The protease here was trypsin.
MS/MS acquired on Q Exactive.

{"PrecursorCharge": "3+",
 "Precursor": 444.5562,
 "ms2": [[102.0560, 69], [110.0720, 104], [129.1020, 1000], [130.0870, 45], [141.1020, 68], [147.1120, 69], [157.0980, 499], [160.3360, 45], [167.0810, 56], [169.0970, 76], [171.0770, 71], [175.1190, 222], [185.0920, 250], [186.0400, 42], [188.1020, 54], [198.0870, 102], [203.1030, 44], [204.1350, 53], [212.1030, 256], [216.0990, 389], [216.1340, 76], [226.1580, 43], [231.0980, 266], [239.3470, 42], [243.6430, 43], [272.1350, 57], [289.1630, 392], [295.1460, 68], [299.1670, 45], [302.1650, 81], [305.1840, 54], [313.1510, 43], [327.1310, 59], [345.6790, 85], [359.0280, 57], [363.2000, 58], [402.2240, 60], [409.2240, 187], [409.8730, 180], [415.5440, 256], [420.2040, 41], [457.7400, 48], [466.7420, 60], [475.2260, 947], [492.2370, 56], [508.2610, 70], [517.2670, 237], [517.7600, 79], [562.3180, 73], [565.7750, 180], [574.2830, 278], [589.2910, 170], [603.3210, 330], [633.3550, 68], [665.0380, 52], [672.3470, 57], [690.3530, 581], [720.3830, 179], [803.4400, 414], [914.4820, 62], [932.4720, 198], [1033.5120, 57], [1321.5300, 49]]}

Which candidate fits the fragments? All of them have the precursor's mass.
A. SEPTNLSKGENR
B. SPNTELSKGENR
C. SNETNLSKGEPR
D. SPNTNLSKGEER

Choose B, SPNTELSKGENR.

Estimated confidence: 99%
Peak assignments: {"175.1190": "y1", "289.1630": "y2", "475.2260": "y4", "603.3210": "y5", "302.1650": "y5++", "690.3530": "y6", "345.6790": "y6++", "803.4400": "y7", "402.2240": "y7++", "932.4720": "y8", "466.7420": "y8++", "1033.5120": "y9", "517.2670": "y9++", "574.2830": "y10++", "415.5440": "y11+++", "185.0920": "b2", "457.7400": "b9++", "272.1350": "y2-NH3", "672.3470": "y6-H2O", "914.4820": "y8-H2O", "508.2610": "y9-H2O++", "565.7750": "y10-NH3++", "167.0810": "b2-H2O", "157.0980": "a2", "188.1020": "NT-CO internal", "198.0870": "NT-H2O internal", "203.1030": "TE-CO internal", "212.1030": "PN internal", "216.0990": "NT internal", "216.1340": "SK internal", "231.0980": "TE internal", "313.1510": "PNT internal", "102.0560": "imm(E)"}